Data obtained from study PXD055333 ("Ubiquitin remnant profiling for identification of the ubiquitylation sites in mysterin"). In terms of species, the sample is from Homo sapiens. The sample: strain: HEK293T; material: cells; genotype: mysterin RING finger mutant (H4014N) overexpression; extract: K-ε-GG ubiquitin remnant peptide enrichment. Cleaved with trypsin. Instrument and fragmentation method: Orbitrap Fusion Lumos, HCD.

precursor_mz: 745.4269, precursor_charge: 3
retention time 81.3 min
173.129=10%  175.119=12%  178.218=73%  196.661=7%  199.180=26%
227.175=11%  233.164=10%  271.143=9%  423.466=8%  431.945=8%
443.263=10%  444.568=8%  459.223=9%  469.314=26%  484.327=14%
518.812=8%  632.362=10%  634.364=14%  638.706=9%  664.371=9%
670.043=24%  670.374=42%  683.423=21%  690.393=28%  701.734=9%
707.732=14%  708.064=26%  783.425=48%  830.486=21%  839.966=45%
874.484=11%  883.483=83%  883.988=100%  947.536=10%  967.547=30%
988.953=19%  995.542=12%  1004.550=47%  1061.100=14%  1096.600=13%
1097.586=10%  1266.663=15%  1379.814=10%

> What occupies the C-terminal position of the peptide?
The residue is arginine (R).

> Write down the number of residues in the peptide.
A total of 19 residues.

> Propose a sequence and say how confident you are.
ILK[+114.0429]SLGELGLEHFQAPLVR - confident, 99%

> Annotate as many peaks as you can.
175.119  y1
199.180  a2
227.175  b2
443.263  internal-LK[+114.0429]S
469.314  b3
484.327  y4
634.364  b11^2
683.423  y6
690.393  y12^2
707.732  y18^3
708.064  y18^3 isotope
783.425  y14^2
830.486  y7
839.966  y15^2
874.484  y16-H2O^2
883.483  y16^2
883.988  y16^2 isotope
967.547  y8
995.542  y17-H2O^2
1004.550  y17^2
1061.100  y18^2
1096.600  y9